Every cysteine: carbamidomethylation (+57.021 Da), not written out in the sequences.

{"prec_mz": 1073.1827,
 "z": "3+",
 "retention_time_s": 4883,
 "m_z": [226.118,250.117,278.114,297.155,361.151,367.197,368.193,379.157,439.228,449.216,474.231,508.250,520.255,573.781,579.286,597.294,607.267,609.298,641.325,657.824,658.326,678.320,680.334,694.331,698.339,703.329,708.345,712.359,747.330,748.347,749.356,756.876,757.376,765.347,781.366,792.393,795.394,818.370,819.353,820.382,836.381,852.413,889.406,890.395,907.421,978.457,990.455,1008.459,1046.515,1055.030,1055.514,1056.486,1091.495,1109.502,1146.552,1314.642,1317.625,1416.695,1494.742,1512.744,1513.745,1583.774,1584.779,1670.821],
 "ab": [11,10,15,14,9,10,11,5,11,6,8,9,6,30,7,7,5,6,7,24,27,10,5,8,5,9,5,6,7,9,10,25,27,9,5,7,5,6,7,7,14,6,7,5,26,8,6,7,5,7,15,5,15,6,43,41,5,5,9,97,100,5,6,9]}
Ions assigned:
  449.22 y4
  520.26 y5 +A
  678.32 y7 +SA
  749.36 y8 +A
  820.38 y9 +A
  978.46 y11 +AS
  1146.55 y13 +PA
  573.78 y13²⁺
  609.30 y14²⁺ +A
  1314.64 y15 +P
  657.82 y15²⁺
  708.35 y16²⁺ +T
  1512.74 y17 +P
  756.88 y17²⁺
  1583.77 y18 +A
  792.39 y18²⁺
  1670.82 y19 +S
  1055.03 y24²⁺
  278.11 b2 +NY
  379.16 b3 +T
  607.27 b5 +LD
  765.35 b7 +SA
  836.38 b8 +A
  907.42 b9 +A
  1008.46 b10 +T
  1109.50 b11 +T
  1494.74 y17-H2O
  1046.52 y24-NH3²⁺
  361.15 b3-H2O
  474.23 b4-H2O
  747.33 b7-H2O
  818.37 b8-H2O
  819.35 b8-NH3
  889.41 b9-H2O
  890.40 b9-NH3
  990.46 b10-H2O
  1091.50 b11-H2O
  250.12 a2
  226.12 internal PQ
  297.16 internal PQA
  367.20 internal APTP
  368.19 internal PQAA
  439.23 internal PQAAA
  658.33 y15²⁺+i
  757.38 y17²⁺+i
  1513.75 y17+i
  1584.78 y18+i
Peptide: NYTLDSAAATTPQAAASAPTPAPAASAASAAACAK
Posterior probability: 99%
Modified residues: only the fixed ones
Elemental formula: C135H217N39O50S
Precursor mass error: -2.9 ppm
Source protein: Acetyltransferase component of pyruvate dehydrogenase complex (Dlat, G3H2H5)
Position in protein: 177-211
Neutral mass: 3216.526 Da
Order taken from the database: N1-Y2, L4-D5, S6-A7, P12-A16, P23-A24, A25-S26, S29-A30, A32-K35

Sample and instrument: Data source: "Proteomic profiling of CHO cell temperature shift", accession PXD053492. The sample was prepared from Cricetulus griseus. Experimental condition: strain: CHO-K1 (monoclonal antibody producing); material: cells; medium: SFM-II; treatment: temperature shift to 31 °C. The enzyme used for digestion was trypsin. Tandem mass spectra were obtained on Orbitrap Eclipse by means of HCD fragmentation.